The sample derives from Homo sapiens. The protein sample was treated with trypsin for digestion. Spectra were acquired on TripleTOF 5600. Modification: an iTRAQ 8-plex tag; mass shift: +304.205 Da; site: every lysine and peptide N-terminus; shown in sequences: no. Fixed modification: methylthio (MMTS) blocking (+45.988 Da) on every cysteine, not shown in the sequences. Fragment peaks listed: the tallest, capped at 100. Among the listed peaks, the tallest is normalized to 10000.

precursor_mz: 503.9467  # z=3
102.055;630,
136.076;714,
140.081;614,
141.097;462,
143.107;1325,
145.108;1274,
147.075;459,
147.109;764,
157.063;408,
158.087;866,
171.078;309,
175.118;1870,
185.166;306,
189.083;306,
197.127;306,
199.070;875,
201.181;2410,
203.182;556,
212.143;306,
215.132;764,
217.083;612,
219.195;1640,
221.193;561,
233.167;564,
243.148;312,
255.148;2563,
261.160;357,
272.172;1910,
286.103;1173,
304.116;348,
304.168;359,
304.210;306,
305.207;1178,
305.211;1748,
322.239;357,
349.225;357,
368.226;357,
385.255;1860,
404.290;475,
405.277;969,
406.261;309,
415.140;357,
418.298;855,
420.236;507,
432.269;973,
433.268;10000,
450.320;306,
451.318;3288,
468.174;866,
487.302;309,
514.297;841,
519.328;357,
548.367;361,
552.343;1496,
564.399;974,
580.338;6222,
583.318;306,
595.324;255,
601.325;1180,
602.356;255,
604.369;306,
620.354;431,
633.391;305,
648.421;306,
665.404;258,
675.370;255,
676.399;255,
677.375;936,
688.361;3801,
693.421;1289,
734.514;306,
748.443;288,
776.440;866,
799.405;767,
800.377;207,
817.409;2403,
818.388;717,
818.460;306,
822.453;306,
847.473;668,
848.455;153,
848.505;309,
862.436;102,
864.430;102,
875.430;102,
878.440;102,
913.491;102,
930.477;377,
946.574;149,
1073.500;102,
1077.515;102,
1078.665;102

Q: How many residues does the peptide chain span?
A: The peptide is 10 residues long.

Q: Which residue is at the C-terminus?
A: Residue: arginine (R).

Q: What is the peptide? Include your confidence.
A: QFLESSELPR
Probability: 0.99

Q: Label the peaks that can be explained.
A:
  102.055 Imm-E
  175.118 y1
  199.070 int ES-H2O
  217.083 int ES
  255.148 y2-NH3
  261.160 int FL
  272.172 y2
  305.211 intact tag
  368.226 y3-NH3
  385.255 y3
  405.277 a1
  433.268 b1
  514.297 y4
  552.343 a2
  580.338 b2
  583.318 y5-H2O
  601.325 y5
  676.399 b3-NH3
  688.361 y6
  693.421 b3
  799.405 y7-H2O
  800.377 y7-NH3
  817.409 y7
  822.453 b4
  930.477 y8